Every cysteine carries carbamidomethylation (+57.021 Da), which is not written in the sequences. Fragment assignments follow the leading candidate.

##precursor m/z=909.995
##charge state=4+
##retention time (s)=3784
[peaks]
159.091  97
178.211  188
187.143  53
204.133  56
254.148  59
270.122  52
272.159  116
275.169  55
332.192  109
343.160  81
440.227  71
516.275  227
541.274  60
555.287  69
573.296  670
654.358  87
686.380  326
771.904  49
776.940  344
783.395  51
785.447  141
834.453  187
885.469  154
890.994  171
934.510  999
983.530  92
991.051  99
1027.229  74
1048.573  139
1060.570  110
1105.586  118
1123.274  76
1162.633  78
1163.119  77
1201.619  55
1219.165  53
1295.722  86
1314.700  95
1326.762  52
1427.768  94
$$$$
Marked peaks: 204.133 [y2 +GK]; 275.169 [y3 +A]; 332.192 [y4 +G]; 516.275 [y6 +PS]; 573.296 [y7 +G]; 686.380 [y8 +I]; 785.447 [y9 +V]; 776.940 [y17++]; 834.453 [y18++ +D]; 890.994 [y19++ +I]; 934.510 [y20++ +S]; 991.051 [y21++ +I]; 1105.586 [y23++ +DN]; 1060.570 [y32+++]; 272.159 [b3 +GLT]; 1201.619 [b11]; 1314.700 [b12 +L]; 1427.768 [b13 +L]; 771.904 [b14++ +D]; 885.469 [b16++ +NI]; 555.287 [y7-H2O]; 254.148 [b3-H2O]; 440.227 [b4-H2O]; 541.274 [b5-H2O]; 654.358 [b6-H2O]; 783.395 [b7-H2O]; 343.160 [int. LDN]; 159.091 [imm W]
Likeliest peptide: GLTWTIEGNKTLLDNISIDARPGTLTAVIGPSGAGK
Confidence: high, 99%
Mods: none | Chemical formula: C160H266N44O52 | Calculated mass: 3635.9523 Da | Matched intensity: 82% | Backbone bonds with an ion: 18 of 35 | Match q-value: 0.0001 | Precursor neutral mass: 3635.951 Da

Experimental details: This sample is of Mycolicibacterium smegmatis origin. Recorded for this sample: material: cells; genotype: ApeB-FLAG; treatment: anhydrotetracycline induction; dose: 10 ng/mL anhydrotetracycline; time: stationary phase (24 h); medium: Middlebrook 7H9 with 0.2% glycerol and 0.05% Tween 80; extract: anti-FLAG immunoprecipitation eluate. Proteins were digested with trypsin. Measured on Orbitrap Fusion Lumos (HCD).